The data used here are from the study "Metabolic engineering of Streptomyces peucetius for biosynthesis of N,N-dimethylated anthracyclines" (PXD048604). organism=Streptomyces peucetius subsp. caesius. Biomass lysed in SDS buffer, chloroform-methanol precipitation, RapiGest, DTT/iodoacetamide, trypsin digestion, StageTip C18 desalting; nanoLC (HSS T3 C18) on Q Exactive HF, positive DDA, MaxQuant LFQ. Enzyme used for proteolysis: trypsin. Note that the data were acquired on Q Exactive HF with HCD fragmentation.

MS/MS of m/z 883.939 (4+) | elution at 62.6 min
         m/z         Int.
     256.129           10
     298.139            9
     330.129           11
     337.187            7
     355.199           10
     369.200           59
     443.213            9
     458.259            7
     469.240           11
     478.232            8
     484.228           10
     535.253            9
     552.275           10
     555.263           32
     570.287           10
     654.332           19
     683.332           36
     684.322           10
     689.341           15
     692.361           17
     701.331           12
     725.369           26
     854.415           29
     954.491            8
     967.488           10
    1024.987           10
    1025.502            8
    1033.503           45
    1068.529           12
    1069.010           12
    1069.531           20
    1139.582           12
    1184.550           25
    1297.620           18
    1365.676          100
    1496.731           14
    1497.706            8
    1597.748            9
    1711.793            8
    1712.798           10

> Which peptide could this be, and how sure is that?
AYKDTLYVDDLVAPGTVNTMPEATLEAVADHGR
How sure: 0.99

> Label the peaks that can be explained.
internal PGT 256.129 | internal PEA 298.139 | internal VDD 330.129 | internal PGTV 355.199 | y3 369.200 | internal VDDL 443.213 | internal KDTL 458.259 | b8-NH3^2+ 469.240 | b4 478.232 | y4 484.228 | b9^2+ 535.253 | y5 555.263 | y11^2+ 570.287 | y6 654.332 | y13^2+ 683.332 | y20^3+ 689.341 | b6 692.361 | y7 725.369 | y8 854.415 | b8 954.491 | y9 967.488 | y20-NH3^2+ 1024.987 | y20^2+ 1033.503 | y10 1068.529 | y21^2+ 1069.010 | b9 1069.531 | y11 1139.582 | b10 1184.550 | b11 1297.620 | y13 1365.676 | y14 1496.731 | y15 1597.748 | y16 1711.793 | y16 isotope 1712.798